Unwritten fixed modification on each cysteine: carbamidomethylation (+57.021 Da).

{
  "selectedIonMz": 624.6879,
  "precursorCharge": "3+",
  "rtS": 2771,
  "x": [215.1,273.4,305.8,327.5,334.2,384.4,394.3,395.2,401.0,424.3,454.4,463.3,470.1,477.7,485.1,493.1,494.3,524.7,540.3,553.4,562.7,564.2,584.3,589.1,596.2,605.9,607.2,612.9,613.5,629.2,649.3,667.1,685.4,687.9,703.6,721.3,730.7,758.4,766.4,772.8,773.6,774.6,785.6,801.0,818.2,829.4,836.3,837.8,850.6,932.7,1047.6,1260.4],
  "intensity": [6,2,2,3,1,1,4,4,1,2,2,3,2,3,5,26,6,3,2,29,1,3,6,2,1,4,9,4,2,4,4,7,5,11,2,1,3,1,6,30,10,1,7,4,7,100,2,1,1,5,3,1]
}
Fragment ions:
- 687.9: y12 2+
- 772.8: y14 2+
- 829.4: y15 2+
- 553.4: y15 3+
- 215.1: b2
- 629.2: b12 2+
- 785.6: b15 2+
- 685.4: y6-H2O
- 463.3: b9-H2O 2+
- 584.3: a6
Interpretation: TLLGLNDESLISELAKR (confidence 0.90)
PTMs: none
Calculated monoisotopic mass: 1871.0364 Da
Precursor error: +2.9 ppm
Intensity explained: 56%
Backbone bonds with an ion: 5 of 16
Protein match: Chromosome segregation DNA-binding protein (C8U37_11311, A0A2T5IIF8)
Residues: 192-208
Observed mass: 1871.042 Da

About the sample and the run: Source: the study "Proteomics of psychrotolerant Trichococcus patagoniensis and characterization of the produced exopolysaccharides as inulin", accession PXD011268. Source organism: Trichococcus patagoniensis. Protease for the digest: trypsin. Instrument: LTQ Orbitrap, CID. Fragments were measured at unit resolution, so match them within 0.5 m/z.